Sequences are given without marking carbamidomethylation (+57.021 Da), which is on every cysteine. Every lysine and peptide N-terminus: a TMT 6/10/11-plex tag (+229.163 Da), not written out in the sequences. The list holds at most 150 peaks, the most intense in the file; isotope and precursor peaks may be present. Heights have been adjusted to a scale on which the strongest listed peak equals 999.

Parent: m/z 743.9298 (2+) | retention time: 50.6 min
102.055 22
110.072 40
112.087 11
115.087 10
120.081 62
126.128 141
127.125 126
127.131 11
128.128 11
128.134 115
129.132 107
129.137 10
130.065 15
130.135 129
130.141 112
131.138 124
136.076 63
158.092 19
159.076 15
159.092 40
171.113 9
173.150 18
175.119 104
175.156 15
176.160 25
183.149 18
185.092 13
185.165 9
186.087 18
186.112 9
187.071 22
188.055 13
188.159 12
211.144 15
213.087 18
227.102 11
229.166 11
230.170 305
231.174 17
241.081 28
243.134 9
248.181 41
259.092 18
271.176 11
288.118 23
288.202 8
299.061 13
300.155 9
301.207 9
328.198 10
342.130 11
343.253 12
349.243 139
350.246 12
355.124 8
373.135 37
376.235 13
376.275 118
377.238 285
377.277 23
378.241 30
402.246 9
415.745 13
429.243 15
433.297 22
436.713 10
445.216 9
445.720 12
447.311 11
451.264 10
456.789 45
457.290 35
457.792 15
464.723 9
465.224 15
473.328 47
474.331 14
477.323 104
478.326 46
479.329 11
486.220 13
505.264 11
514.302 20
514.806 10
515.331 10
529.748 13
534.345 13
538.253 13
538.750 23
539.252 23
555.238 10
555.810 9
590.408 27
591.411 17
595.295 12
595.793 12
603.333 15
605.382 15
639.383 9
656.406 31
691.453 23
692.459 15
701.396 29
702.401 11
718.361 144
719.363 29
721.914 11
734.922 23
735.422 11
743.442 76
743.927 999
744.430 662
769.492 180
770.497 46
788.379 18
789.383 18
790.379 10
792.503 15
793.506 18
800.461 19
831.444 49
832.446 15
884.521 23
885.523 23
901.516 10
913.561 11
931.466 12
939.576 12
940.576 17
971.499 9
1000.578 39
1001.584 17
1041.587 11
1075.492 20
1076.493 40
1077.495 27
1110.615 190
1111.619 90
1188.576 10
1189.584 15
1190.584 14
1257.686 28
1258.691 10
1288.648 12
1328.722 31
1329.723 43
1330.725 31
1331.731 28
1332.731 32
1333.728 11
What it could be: {"FPEDLPLTGLR": "99%"}
Molecular formula: C66[13C]4H112N15[15N]O19 | Intensity explained: 67% | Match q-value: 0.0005 | Precursor neutral mass: 1485.845 Da | Residues whose order the peaks leave open: P2-E3, P6-L7, T8-G9
Fragment ions:
prec++ 743.927
prec++ iso1 744.430
tag ion 230.170
b1 377.238
y10 1110.615
y7 769.492
b4 718.361
reporter 126.128
a1 349.243
reporter 130.135
reporter 127.125
reporter 131.138
reporter 128.134
reporter 130.141
reporter 129.132
y1 175.119
y10 iso1 1111.619
imm F 120.081
b5 831.444
y7 iso1 770.497
y6 656.406
b1 iso1 378.241
b4 iso1 719.363
y8 iso1 885.523
y8 884.521
prec-H2O++ 734.922
imm E 102.055
y1-NH3 158.092
tag ion iso1 231.174
y4-NH3 429.243
b3 603.333
b5 iso1 832.446
a1 iso1 350.246
reporter 128.128
prec-H2O++ iso1 735.422
int. PED 342.130
y2-NH3 271.176
b7 1041.587
reporter 127.131
imm R-NH3 112.087
y3-NH3 328.198
reporter 129.137
y6-NH3 639.383
y10++ 555.810
y2 288.202
Likely co-fragmented peptide: AM[Oxidation]GPGETGELVFTTLTK (3+), giving y1 376.275, y2 477.323, b3 505.264, y3 590.408, y4 691.453, b6 788.379, y5 792.503, y6 939.576, b9 1075.492, b10 1188.576

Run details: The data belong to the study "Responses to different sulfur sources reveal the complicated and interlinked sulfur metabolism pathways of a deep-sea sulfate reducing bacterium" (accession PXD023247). Sample from Oceanidesulfovibrio marinus. The sample: run type: fraction series; strain: CS1; material: cells. Enzyme: trypsin. Acquisition: HCD on Q Exactive Plus.